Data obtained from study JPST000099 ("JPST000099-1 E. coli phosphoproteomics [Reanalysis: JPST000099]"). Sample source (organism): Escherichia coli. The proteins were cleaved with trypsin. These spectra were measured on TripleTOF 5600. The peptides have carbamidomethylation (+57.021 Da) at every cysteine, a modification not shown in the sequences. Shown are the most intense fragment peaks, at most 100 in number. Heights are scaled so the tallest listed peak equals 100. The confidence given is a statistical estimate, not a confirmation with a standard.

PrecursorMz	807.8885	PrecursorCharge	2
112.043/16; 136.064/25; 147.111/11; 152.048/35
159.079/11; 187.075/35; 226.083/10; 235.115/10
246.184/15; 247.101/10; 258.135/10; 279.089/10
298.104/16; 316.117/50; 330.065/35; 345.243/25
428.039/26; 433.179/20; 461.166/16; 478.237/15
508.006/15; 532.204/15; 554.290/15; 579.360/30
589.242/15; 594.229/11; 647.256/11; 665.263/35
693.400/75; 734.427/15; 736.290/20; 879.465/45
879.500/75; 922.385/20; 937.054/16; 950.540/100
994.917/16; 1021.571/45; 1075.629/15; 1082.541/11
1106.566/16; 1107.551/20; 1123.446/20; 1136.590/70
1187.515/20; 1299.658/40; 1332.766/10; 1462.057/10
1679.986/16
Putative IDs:
- GEEYDAAWNSFVVK, probability 99%
Modifications: none
Molecular formula: C74H103N17O24
Calculated mass: 1613.7362 Da
Matched intensity: 42%
Backbone bonds with an ion: 10 of 13
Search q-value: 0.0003
Protein match: Thiol:disulfide interchange protein DsbA (dsbA, P0AEG5)
Location: 138-151
Protein's organism: Escherichia coli
Annotation: 147.111 y1 | 159.079 a2 | 187.075 b2 | 246.184 y2 | 298.104 b3-18 | 316.117 b3 | 461.166 b4-18 | 579.360 y5 | 693.400 y6 | 736.290 b7 | 879.465 y7 | 922.385 b8 | 1021.571 y9 | 1123.446 b10 | 1136.590 y10 | 1299.658 y11